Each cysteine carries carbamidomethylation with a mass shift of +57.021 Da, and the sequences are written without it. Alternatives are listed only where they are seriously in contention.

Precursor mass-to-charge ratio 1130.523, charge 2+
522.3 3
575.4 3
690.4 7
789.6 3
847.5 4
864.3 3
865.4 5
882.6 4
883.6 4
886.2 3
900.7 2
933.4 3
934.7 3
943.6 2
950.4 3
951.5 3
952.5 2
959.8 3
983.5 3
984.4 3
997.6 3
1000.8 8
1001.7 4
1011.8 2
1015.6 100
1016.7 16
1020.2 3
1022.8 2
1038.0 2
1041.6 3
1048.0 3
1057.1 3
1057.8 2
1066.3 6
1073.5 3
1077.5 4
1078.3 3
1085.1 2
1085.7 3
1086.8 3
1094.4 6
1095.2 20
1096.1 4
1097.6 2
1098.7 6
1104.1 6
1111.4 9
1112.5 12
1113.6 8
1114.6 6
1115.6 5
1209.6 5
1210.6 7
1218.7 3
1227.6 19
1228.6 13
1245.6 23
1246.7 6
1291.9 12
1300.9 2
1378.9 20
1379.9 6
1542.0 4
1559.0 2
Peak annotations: 575.4 -> y5, 690.4 -> y6, 789.6 -> y7, 864.3 -> b8-H2O, 865.4 -> b8-NH3, 882.6 -> b8, 951.5 -> b9-H2O, 997.6 -> y9-H2O, 1015.6 -> y9, 1016.7 -> y9 13C, 1095.2 -> y19^2, 1227.6 -> b11-H2O, 1245.6 -> b11, 1246.7 -> b11 13C, 1291.9 -> y11, 1378.9 -> y12, 1379.9 -> y12 13C, 1542.0 -> y13
First choice: ATSETDNYSYIPEVDLTDVK
Confidence: almost certain, 99%
Molecular formula: C98H150N22O39
Calculated mass: 2259.0431 Da
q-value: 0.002
Source protein: Phosphoserine aminotransferase (serC, P80862)
Observed mass: 2259.031 Da
Termini: one end was not made by the enzyme
Order not fixed by the main ion series: T2-N7, Y10-I11, P12-E13, L16-K20

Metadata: Sample: Bacillus subtilis subsp. subtilis str. 168. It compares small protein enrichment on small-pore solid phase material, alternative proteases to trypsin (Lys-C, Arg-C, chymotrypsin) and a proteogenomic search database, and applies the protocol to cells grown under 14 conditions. Recorded for this sample: strain: 168 trp+; material: cells (intracellular proteins); extract: Lys-C digest; method: LTQ Orbitrap Elite, CID. Proteolytic enzyme: trypsin. Method used for fragmentation: CID. Fragments were measured at unit resolution, so match them within 0.5 m/z.